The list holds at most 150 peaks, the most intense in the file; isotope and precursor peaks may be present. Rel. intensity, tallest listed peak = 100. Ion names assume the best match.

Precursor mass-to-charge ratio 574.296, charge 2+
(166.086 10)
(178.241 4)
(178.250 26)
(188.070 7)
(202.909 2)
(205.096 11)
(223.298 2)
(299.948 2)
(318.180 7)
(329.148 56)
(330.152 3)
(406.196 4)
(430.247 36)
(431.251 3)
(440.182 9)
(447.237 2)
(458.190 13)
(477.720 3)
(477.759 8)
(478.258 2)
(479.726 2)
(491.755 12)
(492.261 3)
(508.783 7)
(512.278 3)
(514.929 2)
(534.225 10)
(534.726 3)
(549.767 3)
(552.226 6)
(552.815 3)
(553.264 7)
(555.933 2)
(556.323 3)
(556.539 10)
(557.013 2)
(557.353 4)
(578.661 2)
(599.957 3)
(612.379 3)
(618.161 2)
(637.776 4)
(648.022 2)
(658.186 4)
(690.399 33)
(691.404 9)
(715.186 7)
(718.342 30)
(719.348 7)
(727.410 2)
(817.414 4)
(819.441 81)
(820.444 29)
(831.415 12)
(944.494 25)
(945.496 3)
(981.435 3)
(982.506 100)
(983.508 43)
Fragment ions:
166.086 → y1 +F
329.148 → y2 +Y
458.190 → y3 +E
718.342 → y5 +FL
817.414 → y6 +V
430.247 → b4
690.399 → b6 +FL
819.441 → b7 +E
982.506 → b8 +Y
491.755 → b8^2+
440.182 → y3-18
553.264 → y4-18
406.196 → int(LEY)
330.152 → y2 iso1
431.251 → b4 iso1
492.261 → b8^2+ iso1
691.404 → b6 iso1
719.348 → y5 iso1
820.444 → b7 iso1
983.508 → b8 iso1
Top hit: KAMVFLEYF
Confidence in the match: firm
Molecular formula: C57H82N10O13S
Share of listed intensity explained: 70%
Bond coverage: 5 of 8
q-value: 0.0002
Precursor neutral mass: 1146.577 Da
Order taken from the database: K1-M3, F5-L6

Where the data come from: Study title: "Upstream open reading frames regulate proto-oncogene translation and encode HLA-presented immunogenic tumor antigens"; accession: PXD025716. Species of origin: Homo sapiens. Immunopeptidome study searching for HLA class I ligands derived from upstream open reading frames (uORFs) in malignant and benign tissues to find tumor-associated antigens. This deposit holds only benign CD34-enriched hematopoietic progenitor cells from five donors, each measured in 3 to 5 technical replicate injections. Prep note: protease digestion skipped. Fragment ions were generated by CID.